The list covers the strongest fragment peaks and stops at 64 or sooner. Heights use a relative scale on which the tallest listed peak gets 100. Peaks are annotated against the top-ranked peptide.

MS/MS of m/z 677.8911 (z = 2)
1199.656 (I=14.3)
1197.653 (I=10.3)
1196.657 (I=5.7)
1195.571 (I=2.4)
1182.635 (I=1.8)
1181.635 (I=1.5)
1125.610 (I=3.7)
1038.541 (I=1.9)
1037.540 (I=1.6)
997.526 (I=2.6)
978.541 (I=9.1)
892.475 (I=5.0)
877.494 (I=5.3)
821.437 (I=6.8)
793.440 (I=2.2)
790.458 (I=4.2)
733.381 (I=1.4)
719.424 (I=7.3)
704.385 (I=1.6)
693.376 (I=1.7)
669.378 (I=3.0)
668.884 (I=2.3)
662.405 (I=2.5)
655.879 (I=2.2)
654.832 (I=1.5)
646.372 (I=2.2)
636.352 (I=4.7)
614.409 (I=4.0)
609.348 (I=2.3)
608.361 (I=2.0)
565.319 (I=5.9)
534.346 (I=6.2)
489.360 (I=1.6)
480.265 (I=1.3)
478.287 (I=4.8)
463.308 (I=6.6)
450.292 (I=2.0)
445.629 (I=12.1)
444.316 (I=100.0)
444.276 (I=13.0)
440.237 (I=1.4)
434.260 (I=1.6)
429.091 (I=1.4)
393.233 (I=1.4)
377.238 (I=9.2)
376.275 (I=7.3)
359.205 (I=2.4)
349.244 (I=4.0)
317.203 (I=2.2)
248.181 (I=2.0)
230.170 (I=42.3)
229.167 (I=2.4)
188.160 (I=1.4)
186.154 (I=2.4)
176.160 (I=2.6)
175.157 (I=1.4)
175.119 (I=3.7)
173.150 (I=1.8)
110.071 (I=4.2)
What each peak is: 376.275 -> y1 +K[TMT6plex], 463.308 -> y2 +S, 534.346 -> y3 +A, 662.405 -> y4 +Q, 719.424 -> y5 +G, 790.458 -> y6 +A, 877.494 -> y7 +S, 978.541 -> y8 +T, 377.238 -> b1 +[TMT6plex]-F, 478.287 -> b2 +T, 565.319 -> b3 +S, 636.352 -> b4 +A, 693.376 -> b5 +G, 821.437 -> b6 +Q, 892.475 -> b7 +A, 349.244 -> a1, 450.292 -> a2, 608.361 -> a4, 793.440 -> a6, 668.884 -> p-18^2, 669.378 -> p-17^2, 230.170 -> whole tag
Leading candidate: [TMT6plex]-FTSAGQASK[TMT6plex]
Reliability: 99%
Calculated mass: 1353.7658 Da; Error: +1.4 ppm; Cleavages seen: 8 of 8; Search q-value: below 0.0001; Precursor neutral mass: 1353.768 Da; Order not shown by the fragments: none

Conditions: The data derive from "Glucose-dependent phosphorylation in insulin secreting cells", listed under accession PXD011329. Species sampled: Rattus norvegicus. The peptides come from proteins digested with trypsin. For these measurements the instrument was LTQ Orbitrap Elite.